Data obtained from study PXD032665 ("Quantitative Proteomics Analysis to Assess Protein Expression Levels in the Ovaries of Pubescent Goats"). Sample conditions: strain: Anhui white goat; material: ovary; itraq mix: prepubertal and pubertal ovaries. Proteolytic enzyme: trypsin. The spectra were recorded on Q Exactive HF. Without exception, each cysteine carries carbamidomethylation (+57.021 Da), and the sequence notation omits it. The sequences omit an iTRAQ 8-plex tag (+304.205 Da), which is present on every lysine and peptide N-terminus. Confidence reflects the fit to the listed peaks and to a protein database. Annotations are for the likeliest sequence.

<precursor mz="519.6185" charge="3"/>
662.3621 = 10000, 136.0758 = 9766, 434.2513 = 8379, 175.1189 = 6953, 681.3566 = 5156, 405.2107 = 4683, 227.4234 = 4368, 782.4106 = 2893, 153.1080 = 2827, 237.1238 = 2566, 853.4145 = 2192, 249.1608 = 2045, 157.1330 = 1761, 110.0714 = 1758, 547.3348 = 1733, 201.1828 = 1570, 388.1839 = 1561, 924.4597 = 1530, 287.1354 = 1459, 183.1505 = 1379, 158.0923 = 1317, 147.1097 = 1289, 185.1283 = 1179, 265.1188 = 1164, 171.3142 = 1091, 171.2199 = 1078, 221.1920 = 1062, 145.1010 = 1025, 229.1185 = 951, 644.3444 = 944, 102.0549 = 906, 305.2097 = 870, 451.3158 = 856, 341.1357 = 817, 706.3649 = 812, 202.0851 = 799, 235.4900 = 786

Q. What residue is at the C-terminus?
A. Arginine (R).

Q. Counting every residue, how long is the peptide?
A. Number of residues: 10.

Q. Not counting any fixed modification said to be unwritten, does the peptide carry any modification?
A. No reportable modification.

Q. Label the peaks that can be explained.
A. 102.0549 (Imm-E); 136.0758 (Imm-Y); 158.0923 (y1-NH3); 175.1189 (y1); 229.1185 (int LD); 237.1238 (int TY-CO); 265.1188 (int TY); 287.1354 (y2-NH3); 305.2097 (tag ion); 388.1839 (y3-NH3); 405.2107 (y3); 434.2513 (b1); 547.3348 (b2); 644.3444 (b3-H2O); 662.3621 (b3); 681.3566 (y5); 782.4106 (y6)

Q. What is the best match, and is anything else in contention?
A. ELDLTYITER
Confidence in the match: very strong
Close rivals: none